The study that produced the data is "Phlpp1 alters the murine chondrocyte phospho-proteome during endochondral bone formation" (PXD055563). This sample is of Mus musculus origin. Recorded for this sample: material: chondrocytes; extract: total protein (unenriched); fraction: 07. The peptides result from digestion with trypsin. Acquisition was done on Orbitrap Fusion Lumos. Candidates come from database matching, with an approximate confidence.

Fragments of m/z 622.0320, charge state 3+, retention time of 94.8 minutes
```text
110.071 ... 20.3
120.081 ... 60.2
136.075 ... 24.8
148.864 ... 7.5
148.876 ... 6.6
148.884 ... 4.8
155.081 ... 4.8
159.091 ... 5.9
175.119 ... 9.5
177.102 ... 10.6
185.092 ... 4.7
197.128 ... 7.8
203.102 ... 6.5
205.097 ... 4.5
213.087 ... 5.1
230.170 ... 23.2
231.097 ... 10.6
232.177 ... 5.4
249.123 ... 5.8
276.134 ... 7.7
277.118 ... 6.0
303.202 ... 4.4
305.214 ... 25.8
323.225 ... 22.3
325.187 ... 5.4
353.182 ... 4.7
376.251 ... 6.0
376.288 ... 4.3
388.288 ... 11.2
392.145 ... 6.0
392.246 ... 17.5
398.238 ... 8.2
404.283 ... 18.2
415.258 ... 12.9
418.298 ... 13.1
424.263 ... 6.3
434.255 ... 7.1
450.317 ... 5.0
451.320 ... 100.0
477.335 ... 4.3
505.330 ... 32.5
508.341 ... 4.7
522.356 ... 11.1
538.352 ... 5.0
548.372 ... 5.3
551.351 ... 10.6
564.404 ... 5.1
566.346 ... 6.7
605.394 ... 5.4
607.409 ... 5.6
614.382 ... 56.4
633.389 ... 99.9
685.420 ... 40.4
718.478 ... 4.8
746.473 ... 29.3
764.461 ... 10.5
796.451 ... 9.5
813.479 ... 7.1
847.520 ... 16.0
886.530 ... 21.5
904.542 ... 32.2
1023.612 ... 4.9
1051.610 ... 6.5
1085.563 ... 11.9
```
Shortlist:
  [TMTpro]-SLQLTGFQAYK[TMTpro]: near certain
Mods: a TMTpro tag on the N-terminus and a TMTpro tag on K11; Molecular formula: C74[13C]14H140N16[15N]4O23; Error: -0.5 ppm; Share of listed intensity explained: 64%; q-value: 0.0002; Protein match: Vacuolar protein sorting-associated protein 11 homolog (Vps11, Q91W86); Residues: 74-84; Organism: Mus musculus; Observed mass: 1863.074 Da
Ions assigned:
451.320 → y(1)+
633.389 → b(3)+
120.081 → imm. F
614.382 → y(2)+
685.420 → y(3)+
505.330 → b(2)+
904.542 → b(6)+
746.473 → b(4)+
305.214 → whole tag
136.075 → imm. Y
886.530 → b(6)-H2O+
392.246 → b(1)+
847.520 → b(5)+
177.102 → int GF-CO
796.451 → y(4)-NH3+
276.134 → int FQ
813.479 → y(4)+
1051.610 → b(7)+
605.394 → a(3)+
1023.612 → a(7)+
718.478 → a(4)+
205.097 → int GF
477.335 → a(2)+